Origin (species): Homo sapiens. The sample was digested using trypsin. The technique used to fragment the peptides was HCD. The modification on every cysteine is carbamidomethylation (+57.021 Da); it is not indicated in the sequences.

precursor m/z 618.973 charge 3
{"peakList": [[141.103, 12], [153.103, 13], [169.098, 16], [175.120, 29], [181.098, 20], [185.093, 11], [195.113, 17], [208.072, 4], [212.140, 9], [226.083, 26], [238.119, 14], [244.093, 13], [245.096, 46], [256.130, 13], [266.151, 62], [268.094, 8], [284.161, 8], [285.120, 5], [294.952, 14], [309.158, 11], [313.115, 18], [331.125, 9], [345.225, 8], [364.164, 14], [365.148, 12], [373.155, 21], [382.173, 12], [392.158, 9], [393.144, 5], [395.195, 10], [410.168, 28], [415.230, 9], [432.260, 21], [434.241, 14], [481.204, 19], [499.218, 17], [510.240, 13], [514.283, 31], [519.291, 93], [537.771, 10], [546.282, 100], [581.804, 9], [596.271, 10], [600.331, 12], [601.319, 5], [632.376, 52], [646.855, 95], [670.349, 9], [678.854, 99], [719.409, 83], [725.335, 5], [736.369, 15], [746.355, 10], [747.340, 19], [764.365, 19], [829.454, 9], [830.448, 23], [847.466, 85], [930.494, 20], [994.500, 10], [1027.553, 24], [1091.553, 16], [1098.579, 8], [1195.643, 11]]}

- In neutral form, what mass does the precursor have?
  It comes to 1853.897 Da, via (m/z − 1.00728) × 3.

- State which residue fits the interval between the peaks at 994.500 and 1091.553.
  gap=97.053; residue=proline (P); residue mass=97.053

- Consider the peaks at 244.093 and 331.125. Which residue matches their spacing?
  The two peaks differ by 87.032; this matches serine (S), residue mass 87.032.

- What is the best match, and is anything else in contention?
  ENSPAPPAPM[+15.9949]QSISSGIR (0.99)

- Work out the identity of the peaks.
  {"int(PA-28)": 141.103, "int(PA)": 169.098, "y1": 175.120, "int(SP)": 185.093, "int(PP)": 195.113, "b2-18": 226.083, "int(SPA-18)": 238.119, "b2": 244.093, "int(PM[+15.9949])": 245.096, "int(SPA)": 256.130, "int(PAP)": 266.151, "b3-18": 313.115, "b3": 331.125, "y3": 345.225, "int(PM[+15.9949]Q)": 373.155, "b4-18": 410.168, "y4-17": 415.230, "y4": 432.260, "int(PAPPA)": 434.241, "b5-18": 481.204, "b5": 499.218, "int(PPAPM[+15.9949])": 510.240, "y10-64(2+)": 514.283, "y5": 519.291, "y10-17(2+)": 537.771, "y10(2+)": 546.282, "y11(2+)": 581.804, "b6": 596.271, "y6": 632.376, "y13-64(2+)": 646.855, "y13-17(2+)": 670.349, "y13(2+)": 678.854, "y7": 719.409, "a8": 736.369, "b8-18": 746.355, "b8-17": 747.340, "b8": 764.365, "y8-18": 829.454, "y8-17": 830.448, "y8": 847.466, "y9": 994.500, "y10-64": 1027.553, "y10": 1091.553, "y12-64": 1195.643}

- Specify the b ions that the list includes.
  b2, b3, b5, b6 and b8.

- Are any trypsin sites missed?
  Missed cleavages: none.

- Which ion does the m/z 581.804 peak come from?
  At m/z 581.804 the ion is y11(2+), which denotes the last 11 residues (APMQSISSGIR), charge 2+.